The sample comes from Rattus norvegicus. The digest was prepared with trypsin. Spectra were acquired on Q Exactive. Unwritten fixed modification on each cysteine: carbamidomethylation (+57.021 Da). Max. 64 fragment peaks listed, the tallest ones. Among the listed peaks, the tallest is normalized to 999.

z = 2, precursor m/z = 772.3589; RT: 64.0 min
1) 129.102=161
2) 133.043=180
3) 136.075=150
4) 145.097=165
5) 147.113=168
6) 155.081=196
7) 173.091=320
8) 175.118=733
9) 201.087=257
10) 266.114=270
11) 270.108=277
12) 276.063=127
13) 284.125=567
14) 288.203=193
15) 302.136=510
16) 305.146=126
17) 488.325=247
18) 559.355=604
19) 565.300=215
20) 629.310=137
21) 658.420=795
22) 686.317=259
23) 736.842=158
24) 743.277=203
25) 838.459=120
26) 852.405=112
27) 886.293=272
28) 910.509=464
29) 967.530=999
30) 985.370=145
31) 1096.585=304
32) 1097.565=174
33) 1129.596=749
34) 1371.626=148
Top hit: ATDCEGHDVASLLR
Conf.: near certain
Could also be: -
Mods: only the fixed ones; Formula: C62H102N20O24S; Calculated monoisotopic mass: 1542.7097 Da; Precursor error: -4.1 ppm; Cleavages seen: 10 of 13; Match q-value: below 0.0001; Organism: Rattus norvegicus
Annotation: imm. C(cam) at 133.043, a(2) at 145.097, b(2)-H2O at 155.081, b(2) at 173.091, y(1) at 175.118, b(3)-H2O at 270.108, internal-DC at 276.063, y(2) at 288.203, y(4) at 488.325, y(5) at 559.355, y(6) at 658.420, y(12)^2 at 686.317, y(13)^2 at 736.842, b(8) at 886.293, y(8) at 910.509, y(9) at 967.530, b(9) at 985.370, y(10) at 1096.585, y(12) at 1371.626